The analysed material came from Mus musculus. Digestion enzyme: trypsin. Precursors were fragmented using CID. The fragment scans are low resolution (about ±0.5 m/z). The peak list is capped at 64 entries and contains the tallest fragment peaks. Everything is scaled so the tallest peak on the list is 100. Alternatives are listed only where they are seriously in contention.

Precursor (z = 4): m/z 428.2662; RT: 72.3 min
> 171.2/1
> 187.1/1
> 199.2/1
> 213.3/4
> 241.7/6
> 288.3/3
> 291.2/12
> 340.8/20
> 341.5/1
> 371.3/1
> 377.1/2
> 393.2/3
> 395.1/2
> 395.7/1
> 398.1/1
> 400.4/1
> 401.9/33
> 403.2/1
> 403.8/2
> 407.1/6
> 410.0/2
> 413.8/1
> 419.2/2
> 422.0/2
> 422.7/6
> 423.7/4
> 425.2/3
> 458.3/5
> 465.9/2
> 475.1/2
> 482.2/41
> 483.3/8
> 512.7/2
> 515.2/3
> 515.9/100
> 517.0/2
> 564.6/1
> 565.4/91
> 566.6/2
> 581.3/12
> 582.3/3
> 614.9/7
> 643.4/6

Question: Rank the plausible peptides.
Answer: (tmt)-K(tmt)GSLADVVGHLR (confidence 0.99)

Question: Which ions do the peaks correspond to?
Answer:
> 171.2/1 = ?
> 187.1/1 = ?
> 199.2/1 = ?
> 213.3/4 = y3++
> 241.7/6 = y4++
> 288.3/3 = y2+
> 291.2/12 = y5++
> 340.8/20 = y6++
> 341.5/1 = ?
> 371.3/1 = ?
> 377.1/2 = ?
> 393.2/3 = ?
> 395.1/2 = ?
> 395.7/1 = ?
> 398.1/1 = ?
> 400.4/1 = ?
> 401.9/33 = ?
> 403.2/1 = ?
> 403.8/2 = ?
> 407.1/6 = y3-H2O+
> 410.0/2 = ?
> 413.8/1 = ?
> 419.2/2 = ?
> 422.0/2 = ?
> 422.7/6 = b4++
> 423.7/4 = ?
> 425.2/3 = y3+
> 458.3/5 = b5++
> 465.9/2 = ?
> 475.1/2 = ?
> 482.2/41 = y4+
> 483.3/8 = y4+ M+1
> 512.7/2 = ?
> 515.2/3 = ?
> 515.9/100 = b6++
> 517.0/2 = ?
> 564.6/1 = ?
> 565.4/91 = b7++
> 566.6/2 = ?
> 581.3/12 = y5+
> 582.3/3 = y5+ M+1
> 614.9/7 = b8++
> 643.4/6 = b9++

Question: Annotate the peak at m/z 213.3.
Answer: The peak at m/z 213.3 is the ion y3++, which here means the last 3 residues (HLR), charge 2+.

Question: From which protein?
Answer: Regulating synaptic membrane exocytosis protein 1 (Rims1, Q99NE5), residues 475 to 486.